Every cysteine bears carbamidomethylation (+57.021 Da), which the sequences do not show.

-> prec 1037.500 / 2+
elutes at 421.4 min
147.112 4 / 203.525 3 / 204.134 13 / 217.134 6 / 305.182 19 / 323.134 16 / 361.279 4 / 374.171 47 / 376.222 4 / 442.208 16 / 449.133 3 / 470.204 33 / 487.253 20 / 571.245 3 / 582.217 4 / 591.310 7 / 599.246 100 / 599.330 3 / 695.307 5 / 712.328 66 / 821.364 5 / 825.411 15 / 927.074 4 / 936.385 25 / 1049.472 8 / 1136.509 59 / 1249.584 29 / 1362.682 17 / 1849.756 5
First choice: (pyro)-QNPFELLISLDDDNTATGK
Probability: 99%
Could also be: none close
Monoisotopic mass: 2072.9902 Da | Matched intensity: 94% | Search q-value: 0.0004 | Protein: alpha-glucosidase (TRIADDRAFT_10696, B3RWC1) | Neutral mass: 2072.985 Da
Peak annotations:
147.112 4 y1 / 203.525 3 ? / 204.134 13 y2 / 217.134 6 ? / 305.182 19 y3 / 323.134 16 b3 / 361.279 4 ? / 374.171 47 internal PFE / 376.222 4 y4 / 442.208 16 a4 / 449.133 3 ? / 470.204 33 b4 / 487.253 20 internal PFEL / 571.245 3 ? / 582.217 4 b5-NH3 / 591.310 7 y6 / 599.246 100 b5 / 599.330 3 ? / 695.307 5 b6-NH3 / 712.328 66 b6 / 821.364 5 y8 / 825.411 15 b7 / 927.074 4 ? / 936.385 25 y9 / 1049.472 8 y10 / 1136.509 59 y11 / 1249.584 29 y12 / 1362.682 17 y13 / 1849.756 5 ?

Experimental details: Taxonomy: Trichoplax sp. H2. The sample: material: whole animals. Proteolysis was carried out with trypsin. Data were collected with HCD fragmentation on Q Exactive.